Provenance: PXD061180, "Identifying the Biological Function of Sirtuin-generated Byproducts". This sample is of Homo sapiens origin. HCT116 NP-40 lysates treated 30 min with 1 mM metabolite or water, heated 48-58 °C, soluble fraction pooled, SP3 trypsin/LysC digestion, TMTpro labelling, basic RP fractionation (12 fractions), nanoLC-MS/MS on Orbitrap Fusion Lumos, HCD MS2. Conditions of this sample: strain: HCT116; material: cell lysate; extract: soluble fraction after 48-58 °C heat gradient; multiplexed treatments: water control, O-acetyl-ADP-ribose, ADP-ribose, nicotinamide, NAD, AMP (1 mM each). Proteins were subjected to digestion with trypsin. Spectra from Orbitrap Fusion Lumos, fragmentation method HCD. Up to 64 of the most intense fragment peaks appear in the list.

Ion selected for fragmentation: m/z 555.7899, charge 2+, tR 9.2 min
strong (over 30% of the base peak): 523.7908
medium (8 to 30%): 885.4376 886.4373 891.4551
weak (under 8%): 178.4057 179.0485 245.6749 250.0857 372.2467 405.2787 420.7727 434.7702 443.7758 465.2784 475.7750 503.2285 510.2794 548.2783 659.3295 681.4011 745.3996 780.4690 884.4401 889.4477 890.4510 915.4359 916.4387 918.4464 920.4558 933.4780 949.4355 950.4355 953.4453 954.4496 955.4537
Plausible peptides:
1) (+304.21)-M(+15.99)RPGVAC(+57.02) [0.75]
Precursor neutral mass: 1109.565 Da
Peak assignments:
179.05 y1
250.09 y2
503.23 y5
659.33 y6
745.40 b4-NH3
523.79 precursor-CH4SO++